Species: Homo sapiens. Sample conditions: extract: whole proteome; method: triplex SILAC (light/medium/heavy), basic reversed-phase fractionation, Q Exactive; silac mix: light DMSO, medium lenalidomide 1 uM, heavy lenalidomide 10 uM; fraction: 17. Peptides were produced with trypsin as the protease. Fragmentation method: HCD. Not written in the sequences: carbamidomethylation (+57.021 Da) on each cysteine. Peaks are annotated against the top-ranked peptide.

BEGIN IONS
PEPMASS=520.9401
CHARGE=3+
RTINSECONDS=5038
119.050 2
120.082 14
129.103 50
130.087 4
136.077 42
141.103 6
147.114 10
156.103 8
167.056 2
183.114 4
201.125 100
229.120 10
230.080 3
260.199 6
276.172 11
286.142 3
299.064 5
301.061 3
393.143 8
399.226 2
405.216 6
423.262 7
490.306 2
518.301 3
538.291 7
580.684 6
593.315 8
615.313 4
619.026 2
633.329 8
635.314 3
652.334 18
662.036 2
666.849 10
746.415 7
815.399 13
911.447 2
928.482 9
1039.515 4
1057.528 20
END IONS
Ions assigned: y1 +K = 147.114, y2 +L = 260.199, y3 +Y = 423.262, y4 +D = 538.291, y5 +N = 652.334, y6 +Y = 815.399, y7 +L = 928.482, y8 +E = 1057.528, y9^2+ +K = 593.315, y10^2+ +F = 666.849, b2 +DI = 229.120, b5 +FKE = 633.329, b6 +L = 746.415, y1-H2O = 129.103, y1-NH3 = 130.087, y5-NH3 = 635.314, y8-H2O = 1039.515, b5-H2O = 615.313, a2 = 201.125, int(ND) = 230.080, int(FK) = 276.172, int(YND) = 393.143, int(FKE) = 405.216, int(IFKE) = 518.301, immonium F = 120.082, immonium Y = 136.077
Top hit: DIFKELYNDYLK (high)
Modified residues: none
Chemical formula: C74H109N15O22
Protein match: Unhealthy ribosome biogenesis protein 2 homolog (URB2, Q14146)
Position in protein: 1499-1510
Organism: Homo sapiens
Observed mass: 1559.798 Da
Order not shown by the fragments: D1-I2